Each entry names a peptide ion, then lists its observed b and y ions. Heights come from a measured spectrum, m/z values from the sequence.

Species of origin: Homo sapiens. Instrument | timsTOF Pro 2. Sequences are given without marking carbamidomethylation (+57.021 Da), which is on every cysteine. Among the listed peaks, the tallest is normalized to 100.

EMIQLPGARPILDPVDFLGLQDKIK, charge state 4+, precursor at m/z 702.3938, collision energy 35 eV
261.090 54 (b2)
374.174 13 (b3)
388.292 33 (y3)
502.233 18 (b4)
503.319 28 (y4)
531.321 51 (y9(2+))
588.835 100 (y10(2+))
631.377 57 (y5)
686.895 46 (y12(2+))
744.461 32 (y6)
801.483 42 (y7)
1019.588 86 (y18(2+))
1096.625 72 (y20(2+))
1153.168 13 (y21(2+))
1176.662 33 (y10)
1275.731 32 (y11)
1372.783 38 (y12)

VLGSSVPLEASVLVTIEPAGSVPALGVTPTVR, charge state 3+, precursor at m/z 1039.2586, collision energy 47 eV
543.314 100 (b6)
672.404 25 (y6)
711.409 44 (y15(2+))
1010.599 54 (y10)
1109.668 19 (y11)
1324.758 40 (y14)

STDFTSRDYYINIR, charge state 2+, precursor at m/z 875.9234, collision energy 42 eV
288.203 71 (y2)
304.114 33 (b3)
515.330 59 (y4)
552.230 16 (b5)
795.363 59 (b7)
841.457 20 (y6)
910.390 48 (b8)
1236.517 100 (b10)
1300.664 88 (y10)
1463.644 30 (b12)
1576.728 14 (b13)

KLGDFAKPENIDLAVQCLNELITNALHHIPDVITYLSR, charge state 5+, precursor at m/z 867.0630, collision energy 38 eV
375.235 22 (y3)
532.293 42 (y9(2+))
561.303 38 (b5)
607.332 53 (b11(2+))
639.346 10 (y5)
657.364 53 (y11(2+))
664.846 20 (b12(2+))
725.894 61 (y12(2+))
752.430 29 (y6)
756.906 44 (b14(2+))
760.435 37 (b7)
782.436 10 (y13(2+))
806.441 33 (b15(2+))
874.976 37 (y15(2+))
925.500 12 (y16(2+))
950.485 58 (b17(2+))
966.525 10 (y8)
982.042 42 (y17(2+))
986.531 21 (b9)
1038.584 48 (y18(2+))
1063.578 12 (y9)
1064.049 10 (b19(2+))
1103.105 100 (y19(2+))
1128.570 11 (b20(2+))
1160.126 69 (y20(2+))
1176.662 52 (y10)
1216.668 40 (y21(2+))
1296.684 11 (y22(2+))
1313.721 32 (y11)
1360.713 35 (y23(2+))
1445.766 13 (y25(2+))

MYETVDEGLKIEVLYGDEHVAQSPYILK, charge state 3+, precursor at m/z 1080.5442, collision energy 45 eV
260.197 74 (y2)
295.111 55 (b2)
525.201 21 (b4)
578.330 87 (y10(2+))
633.397 49 (y5)
810.407 21 (y14(2+))
919.525 23 (y8)
1037.546 74 (y18(2+))
1101.594 21 (y19(2+))
1111.520 100 (b19(2+))
1186.647 43 (y21(2+))
1408.667 21 (b12)
1456.743 62 (y13)
1490.718 92 (b26(2+))

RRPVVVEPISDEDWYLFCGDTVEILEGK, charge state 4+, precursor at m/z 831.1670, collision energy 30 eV
354.237 94 (b6(2+))
418.759 40 (b7(2+))
446.261 71 (y4)
610.795 59 (y11(2+))
624.857 17 (b11(2+))
684.329 35 (y12(2+))
688.388 46 (y6)
740.871 100 (y13(2+))
746.891 76 (b13(2+))
839.931 49 (b14(2+))
921.463 36 (b15(2+))
978.005 40 (b16(2+))
1003.531 21 (y9)
1051.539 35 (b17(2+))
1060.552 35 (y10)
1220.583 52 (y11)
1382.158 16 (b23(2+))
1438.700 35 (b24(2+))

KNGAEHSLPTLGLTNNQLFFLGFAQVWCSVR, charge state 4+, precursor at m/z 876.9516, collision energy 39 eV
274.187 7 (y2)
500.246 8 (b5)
518.265 36 (b10(2+))
521.250 10 (y4)
574.807 7 (b11(2+))
603.317 19 (b12(2+))
659.859 29 (b13(2+))
707.329 47 (y5)
710.383 21 (b14(2+))
724.337 30 (b7)
806.398 46 (y6)
808.906 19 (y13(2+))
824.426 23 (b16(2+))
837.421 17 (b8)
888.455 100 (b17(2+))
934.456 15 (y7)
934.474 24 (b9)
944.997 31 (b18(2+))
1005.493 41 (y8)
1018.532 33 (b19(2+))
1092.066 36 (b20(2+))
1150.586 39 (y19(2+))
1152.562 28 (y9)
1177.119 8 (b22(2+))
1209.583 28 (y10)
1250.653 28 (b23(2+))
1322.667 9 (y11)
1350.201 29 (b25(2+))
1399.735 33 (b26(2+))